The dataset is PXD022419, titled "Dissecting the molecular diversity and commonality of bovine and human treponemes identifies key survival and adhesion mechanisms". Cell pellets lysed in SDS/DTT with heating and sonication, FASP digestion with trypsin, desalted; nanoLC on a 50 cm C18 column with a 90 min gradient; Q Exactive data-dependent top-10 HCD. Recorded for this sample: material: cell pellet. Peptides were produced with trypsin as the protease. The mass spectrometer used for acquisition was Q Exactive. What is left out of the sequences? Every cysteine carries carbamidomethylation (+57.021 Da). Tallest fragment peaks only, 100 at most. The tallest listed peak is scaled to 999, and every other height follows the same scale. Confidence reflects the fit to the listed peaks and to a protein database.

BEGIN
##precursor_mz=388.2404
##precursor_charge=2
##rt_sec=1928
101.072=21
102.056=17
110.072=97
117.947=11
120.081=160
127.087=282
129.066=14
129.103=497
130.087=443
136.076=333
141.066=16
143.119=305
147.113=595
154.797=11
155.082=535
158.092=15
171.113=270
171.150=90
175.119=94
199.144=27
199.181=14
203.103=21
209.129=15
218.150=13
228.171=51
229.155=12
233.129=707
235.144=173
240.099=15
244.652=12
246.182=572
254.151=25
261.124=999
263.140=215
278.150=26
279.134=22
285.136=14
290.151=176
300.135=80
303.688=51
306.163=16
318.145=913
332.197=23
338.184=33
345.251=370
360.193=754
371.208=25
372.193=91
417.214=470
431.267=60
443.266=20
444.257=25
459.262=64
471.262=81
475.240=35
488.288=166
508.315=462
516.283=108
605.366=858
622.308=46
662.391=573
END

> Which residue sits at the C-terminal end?
Lysine, symbol K.

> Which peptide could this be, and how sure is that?
LGPYVVK, probability 99%

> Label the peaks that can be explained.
{"y1": 147.113, "y2": 246.182, "y3": 345.251, "y4": 508.315, "y5": 605.366, "y6": 662.391, "b2": 171.113, "y1-H2O": 129.103, "y1-NH3": 130.087, "y2-H2O": 228.171, "y2-NH3": 229.155, "a2": 143.119, "internal GPY": 318.145, "internal PYV": 360.193, "internal GPYV": 417.214, "internal PYVV": 459.262, "immonium Y": 136.076}

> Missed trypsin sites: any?
Zero missed sites.

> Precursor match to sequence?
The calculated m/z comes out at 388.2393, for an error of +2.9 ppm.